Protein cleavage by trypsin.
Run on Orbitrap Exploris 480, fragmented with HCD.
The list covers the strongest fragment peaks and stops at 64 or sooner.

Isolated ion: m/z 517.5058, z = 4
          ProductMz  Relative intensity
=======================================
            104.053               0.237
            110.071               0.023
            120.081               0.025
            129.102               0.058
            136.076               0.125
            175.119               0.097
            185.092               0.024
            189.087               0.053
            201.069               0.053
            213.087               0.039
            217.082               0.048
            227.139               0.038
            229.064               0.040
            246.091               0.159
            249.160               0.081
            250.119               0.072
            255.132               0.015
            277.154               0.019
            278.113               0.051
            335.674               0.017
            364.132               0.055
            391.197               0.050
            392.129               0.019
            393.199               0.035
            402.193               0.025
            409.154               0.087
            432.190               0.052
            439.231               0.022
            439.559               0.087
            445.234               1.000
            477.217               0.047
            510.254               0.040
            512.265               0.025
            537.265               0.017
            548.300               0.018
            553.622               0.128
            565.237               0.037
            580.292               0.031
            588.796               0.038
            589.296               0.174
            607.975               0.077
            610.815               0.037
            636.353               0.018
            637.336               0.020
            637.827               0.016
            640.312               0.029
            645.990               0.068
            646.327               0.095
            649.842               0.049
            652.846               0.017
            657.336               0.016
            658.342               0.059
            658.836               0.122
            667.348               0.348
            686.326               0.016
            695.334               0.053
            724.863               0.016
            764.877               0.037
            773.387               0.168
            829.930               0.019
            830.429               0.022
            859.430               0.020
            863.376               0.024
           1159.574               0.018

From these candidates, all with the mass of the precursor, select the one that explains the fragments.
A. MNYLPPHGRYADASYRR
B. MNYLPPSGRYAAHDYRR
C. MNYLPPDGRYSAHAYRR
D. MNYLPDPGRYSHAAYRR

D

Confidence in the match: 0.99
Assignments: 175.119 [y1], 636.353 [y5], 512.265 [y8²⁺], 667.348 [y11²⁺], 445.234 [y11³⁺], 724.863 [y12²⁺], 773.387 [y13²⁺], 829.930 [y14²⁺], 553.622 [y14³⁺], 607.975 [y15³⁺], 645.990 [y16³⁺], 246.091 [b2], 409.154 [b3], 658.342 [y11-H2O²⁺], 658.836 [y11-NH3²⁺], 764.877 [y13-NH3²⁺], 229.064 [b2-NH3], 392.129 [b3-NH3], 185.092 [int. PD-CO], 213.087 [int. PD], 249.160 [int. YL-CO], 250.119 [int. NY-CO], 277.154 [int. YL], 278.113 [int. NY], 391.197 [int. NYL], 686.326 [int. PDPGRY], 104.053 [imm. M], 110.071 [imm. H], 136.076 [imm. Y], 646.327 [y16³⁺ iso1], 830.429 [y14²⁺ iso1]